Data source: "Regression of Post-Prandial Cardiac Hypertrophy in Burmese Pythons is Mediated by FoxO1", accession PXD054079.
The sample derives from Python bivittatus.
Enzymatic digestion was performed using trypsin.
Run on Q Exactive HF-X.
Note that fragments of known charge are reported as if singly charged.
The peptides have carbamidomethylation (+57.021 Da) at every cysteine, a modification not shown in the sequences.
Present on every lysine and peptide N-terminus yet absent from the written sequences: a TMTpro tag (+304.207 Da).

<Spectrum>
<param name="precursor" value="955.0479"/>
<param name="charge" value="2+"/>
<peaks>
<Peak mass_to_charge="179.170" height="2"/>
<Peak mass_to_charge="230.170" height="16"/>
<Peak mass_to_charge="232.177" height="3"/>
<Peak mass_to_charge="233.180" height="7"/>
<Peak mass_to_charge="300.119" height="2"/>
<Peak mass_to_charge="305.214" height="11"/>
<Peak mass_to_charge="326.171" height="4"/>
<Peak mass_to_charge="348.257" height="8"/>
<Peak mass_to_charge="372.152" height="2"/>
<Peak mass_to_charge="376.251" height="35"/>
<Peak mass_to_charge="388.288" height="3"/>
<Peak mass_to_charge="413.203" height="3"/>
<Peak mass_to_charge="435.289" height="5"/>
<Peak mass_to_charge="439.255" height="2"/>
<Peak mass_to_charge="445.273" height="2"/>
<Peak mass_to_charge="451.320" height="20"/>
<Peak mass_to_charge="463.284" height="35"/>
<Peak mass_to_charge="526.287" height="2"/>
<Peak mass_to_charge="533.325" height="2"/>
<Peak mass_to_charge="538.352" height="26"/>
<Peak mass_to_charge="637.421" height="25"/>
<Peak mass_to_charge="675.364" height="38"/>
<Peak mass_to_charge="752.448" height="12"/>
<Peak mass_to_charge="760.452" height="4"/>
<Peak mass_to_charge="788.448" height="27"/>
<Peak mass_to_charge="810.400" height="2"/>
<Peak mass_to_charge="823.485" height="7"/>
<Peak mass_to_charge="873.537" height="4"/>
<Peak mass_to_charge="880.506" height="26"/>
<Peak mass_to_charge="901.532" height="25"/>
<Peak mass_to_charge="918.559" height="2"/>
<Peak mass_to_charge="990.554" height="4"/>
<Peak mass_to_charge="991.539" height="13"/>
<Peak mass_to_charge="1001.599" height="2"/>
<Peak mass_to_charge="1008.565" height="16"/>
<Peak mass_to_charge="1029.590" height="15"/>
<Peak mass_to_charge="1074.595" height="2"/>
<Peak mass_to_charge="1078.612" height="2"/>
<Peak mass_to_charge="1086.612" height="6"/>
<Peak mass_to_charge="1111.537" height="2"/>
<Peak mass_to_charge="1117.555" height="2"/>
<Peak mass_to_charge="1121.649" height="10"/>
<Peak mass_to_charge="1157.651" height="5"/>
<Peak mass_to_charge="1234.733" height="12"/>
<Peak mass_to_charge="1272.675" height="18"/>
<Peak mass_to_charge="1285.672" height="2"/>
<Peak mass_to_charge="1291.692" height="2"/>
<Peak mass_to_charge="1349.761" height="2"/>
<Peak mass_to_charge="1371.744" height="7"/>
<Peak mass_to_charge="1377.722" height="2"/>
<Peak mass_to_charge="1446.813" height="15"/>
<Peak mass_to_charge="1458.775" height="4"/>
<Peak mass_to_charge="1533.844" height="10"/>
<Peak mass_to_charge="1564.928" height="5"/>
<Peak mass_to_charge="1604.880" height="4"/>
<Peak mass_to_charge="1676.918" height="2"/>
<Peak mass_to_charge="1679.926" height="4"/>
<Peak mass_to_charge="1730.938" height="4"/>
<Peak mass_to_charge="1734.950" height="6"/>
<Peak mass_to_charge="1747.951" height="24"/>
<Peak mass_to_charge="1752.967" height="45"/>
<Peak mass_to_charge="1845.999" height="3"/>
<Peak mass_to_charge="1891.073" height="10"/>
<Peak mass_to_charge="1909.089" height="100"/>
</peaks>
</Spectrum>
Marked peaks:
  300.119 SPD internal
  305.214 intact tag
  326.171 PDL internal
  348.257 a1
  372.152 QGAD internal
  376.251 b1
  413.203 SPDL internal
  435.289 a2
  439.255 PDLI internal
  445.273 b2-H2O
  451.320 y1
  463.284 b2
  538.352 y2
  637.421 y3
  675.364 b4
  752.448 y4
  760.452 a5
  788.448 b5
  823.485 y5
  873.537 a6
  880.506 y6
  901.532 b6
  990.554 y7-H2O
  991.539 y7-NH3
  1001.599 a7
  1008.565 y7
  1029.590 b7
  1086.612 b8
  1121.649 y8
  1157.651 b9
  1234.733 y9
  1272.675 b10
  1349.761 y10
  1371.744 b11
  1446.813 y11
  1458.775 b12
  1533.844 y12
  1909.089 prec
Best match: ASPDLIQGADVSK
Confidence: 99%
Mods: only the fixed ones
Share of listed intensity explained: 78%
Bonds covered: 12 of 12
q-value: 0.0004
Source protein: Xin actin-binding repeat-containing protein 1-like (LOC103065898, A0A9F5MTW9)
Taxon: Python bivittatus
Observed mass: 1908.081 Da